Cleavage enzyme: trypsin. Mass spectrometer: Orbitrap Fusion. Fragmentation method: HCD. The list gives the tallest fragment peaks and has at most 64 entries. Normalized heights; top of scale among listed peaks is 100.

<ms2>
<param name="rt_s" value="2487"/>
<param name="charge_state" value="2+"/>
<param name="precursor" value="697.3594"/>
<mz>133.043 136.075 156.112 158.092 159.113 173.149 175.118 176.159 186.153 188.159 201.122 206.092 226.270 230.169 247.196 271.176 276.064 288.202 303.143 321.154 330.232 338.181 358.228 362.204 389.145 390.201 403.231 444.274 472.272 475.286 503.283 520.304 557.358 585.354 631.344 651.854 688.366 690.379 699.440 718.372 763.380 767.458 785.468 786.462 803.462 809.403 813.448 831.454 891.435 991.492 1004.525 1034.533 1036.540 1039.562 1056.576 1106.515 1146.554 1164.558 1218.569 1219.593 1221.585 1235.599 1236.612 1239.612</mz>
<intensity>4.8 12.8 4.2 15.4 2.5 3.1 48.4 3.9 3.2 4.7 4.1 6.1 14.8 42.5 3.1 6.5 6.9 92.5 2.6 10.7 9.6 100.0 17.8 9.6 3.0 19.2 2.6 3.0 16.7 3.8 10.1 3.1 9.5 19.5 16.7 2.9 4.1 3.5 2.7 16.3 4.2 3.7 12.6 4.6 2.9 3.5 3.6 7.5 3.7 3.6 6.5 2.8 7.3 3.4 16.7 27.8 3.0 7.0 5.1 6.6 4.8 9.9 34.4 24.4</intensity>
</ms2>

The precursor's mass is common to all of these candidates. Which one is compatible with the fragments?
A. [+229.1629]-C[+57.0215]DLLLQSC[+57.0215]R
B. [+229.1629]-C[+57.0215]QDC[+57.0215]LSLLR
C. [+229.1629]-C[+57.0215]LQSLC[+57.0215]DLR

Result: C, [+229.1629]-C[+57.0215]LQSLC[+57.0215]DLR. How many b and y ions does each candidate match? 4 for A, 6 for B and 14 for C.

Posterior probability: 99%
Marked peaks: 175.118 y(1), 288.202 y(2), 403.231 y(3), 763.380 y(6), 891.435 y(7), 1004.525 y(8), 390.201 b(1), 503.283 b(2), 631.344 b(3), 718.372 b(4), 831.454 b(5), 991.492 b(6), 1106.515 b(7), 1219.593 b(8), 158.092 y(1)-17, 271.176 y(2)-17, 813.448 b(5)-18, 362.204 a(1), 475.286 a(2), 690.379 a(4), 803.462 a(5), 688.366 parent-18(2+), 133.043 immonium C(cam), 230.169 whole tag